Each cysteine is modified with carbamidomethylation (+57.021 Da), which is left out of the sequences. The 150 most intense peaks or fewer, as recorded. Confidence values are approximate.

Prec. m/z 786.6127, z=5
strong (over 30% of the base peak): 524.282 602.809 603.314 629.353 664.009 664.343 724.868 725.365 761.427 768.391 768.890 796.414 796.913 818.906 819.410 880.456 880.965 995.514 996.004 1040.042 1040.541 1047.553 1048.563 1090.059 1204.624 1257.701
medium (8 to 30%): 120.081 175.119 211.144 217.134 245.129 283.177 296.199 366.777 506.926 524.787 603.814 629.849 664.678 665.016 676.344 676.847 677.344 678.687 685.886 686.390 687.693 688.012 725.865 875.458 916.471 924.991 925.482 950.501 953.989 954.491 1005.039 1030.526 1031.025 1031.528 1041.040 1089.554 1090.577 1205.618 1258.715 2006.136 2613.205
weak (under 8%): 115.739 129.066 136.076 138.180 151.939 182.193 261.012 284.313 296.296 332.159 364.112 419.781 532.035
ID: (ac)-GGKPQFGLGELSAHATPAFTAVLTSPFPASGMPVKFDR
Probability: 0.60
Neutral mass: 3928.027 Da
Peak assignments: y11²⁺ (602.809); y13²⁺ (724.868); y11²⁺ 13C (603.314); y11 (1204.624); y15²⁺ (818.906); y14²⁺ (768.391); y13²⁺ 13C (725.365); b10-H2O (995.514); y6 (761.427); y15²⁺ 13C (819.410); y14²⁺ 13C (768.890); imm(F) (120.081); y16²⁺ (875.458); y11 13C (1205.618); internal GKP (283.177); y12²⁺ (676.344); y10-H2O (1089.554); internal PF-CO (217.134); y13²⁺ 13C2 (725.865); y11²⁺ 13C2 (603.814); y12²⁺ 13C2 (677.344); b22²⁺ (1090.577); y17-NH3²⁺ (916.471); y17²⁺ (924.991); y1 (175.119); y12²⁺ 13C (676.847); internal PF (245.129); internal SPF (332.159); a2 (129.066)

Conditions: The material is from Homo sapiens. Enzyme: trypsin. The fragmentation method was HCD.